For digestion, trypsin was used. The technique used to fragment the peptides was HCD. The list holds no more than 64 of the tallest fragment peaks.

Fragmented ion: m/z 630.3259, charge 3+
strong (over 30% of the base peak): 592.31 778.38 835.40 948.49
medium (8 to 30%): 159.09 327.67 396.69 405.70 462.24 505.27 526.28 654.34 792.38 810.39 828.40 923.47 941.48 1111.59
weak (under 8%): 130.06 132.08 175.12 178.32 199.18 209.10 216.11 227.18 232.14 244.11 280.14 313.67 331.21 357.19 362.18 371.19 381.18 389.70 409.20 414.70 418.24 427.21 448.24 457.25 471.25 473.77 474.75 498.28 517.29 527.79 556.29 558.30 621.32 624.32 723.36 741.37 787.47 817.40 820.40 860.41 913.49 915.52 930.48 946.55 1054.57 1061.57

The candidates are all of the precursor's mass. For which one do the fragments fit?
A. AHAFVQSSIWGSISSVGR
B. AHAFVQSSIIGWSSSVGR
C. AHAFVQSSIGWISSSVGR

Answer: B
For the b and y ions, the match counts are 20 for A, 27 for B and 21 for C.

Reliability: very strong
Annotation:
175.12,y1
232.14,y2
331.21,y3
418.24,y4
505.27,y5
592.31,y6
778.38,y7
389.70,y7²⁺
835.40,y8
948.49,y9
474.75,y9²⁺
1061.57,y10
209.10,b2
280.14,b3
427.21,b4
526.28,b5
654.34,b6
327.67,b6²⁺
741.37,b7
828.40,b8
414.70,b8²⁺
941.48,b9
471.25,b9²⁺
1054.57,b10
527.79,b10²⁺
1111.59,b11
556.29,b11²⁺
381.18,y7-NH3²⁺
817.40,y8-H2O
930.48,y9-H2O
409.20,b4-H2O
723.36,b7-H2O
362.18,b7-H2O²⁺
810.39,b8-H2O
405.70,b8-H2O²⁺
923.47,b9-H2O
462.24,b9-H2O²⁺
498.28,a5
913.49,a9
624.32,precursor-H2O³⁺
199.18,int. II-CO
216.11,int. GW-CO
227.18,int. II
244.11,int. GW
357.19,int. IGW
159.09,Imm-W